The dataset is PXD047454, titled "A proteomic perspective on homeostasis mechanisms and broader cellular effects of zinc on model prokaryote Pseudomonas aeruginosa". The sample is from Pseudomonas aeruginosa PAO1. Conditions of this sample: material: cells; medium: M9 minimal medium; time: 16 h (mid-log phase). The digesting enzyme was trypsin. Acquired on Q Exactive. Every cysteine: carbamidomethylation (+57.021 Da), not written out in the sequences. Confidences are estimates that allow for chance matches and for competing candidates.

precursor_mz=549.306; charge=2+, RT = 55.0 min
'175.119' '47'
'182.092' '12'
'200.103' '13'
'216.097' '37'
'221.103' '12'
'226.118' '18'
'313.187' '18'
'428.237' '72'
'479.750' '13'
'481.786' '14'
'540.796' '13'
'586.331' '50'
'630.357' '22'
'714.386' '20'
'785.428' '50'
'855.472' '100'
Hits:
1) QALAQGGSLPR | 99%
PTMs: none
Theoretical neutral mass: 1096.5989 Da
Backbone bonds with an ion: 5 of 10
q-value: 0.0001
Protein's organism: Pseudomonas aeruginosa
Observed mass: 1096.597 Da
Peak assignments:
'175.119' '47' <y1>
'182.092' '12' <b2-H2O>
'200.103' '13' <b2>
'216.097' '37' <n/a>
'221.103' '12' <n/a>
'226.118' '18' <n/a>
'313.187' '18' <b3>
'428.237' '72' <n/a>
'479.750' '13' <n/a>
'481.786' '14' <n/a>
'540.796' '13' <precursor-NH3^2>
'586.331' '50' <y6>
'630.357' '22' <n/a>
'714.386' '20' <y7>
'785.428' '50' <y8>
'855.472' '100' <n/a>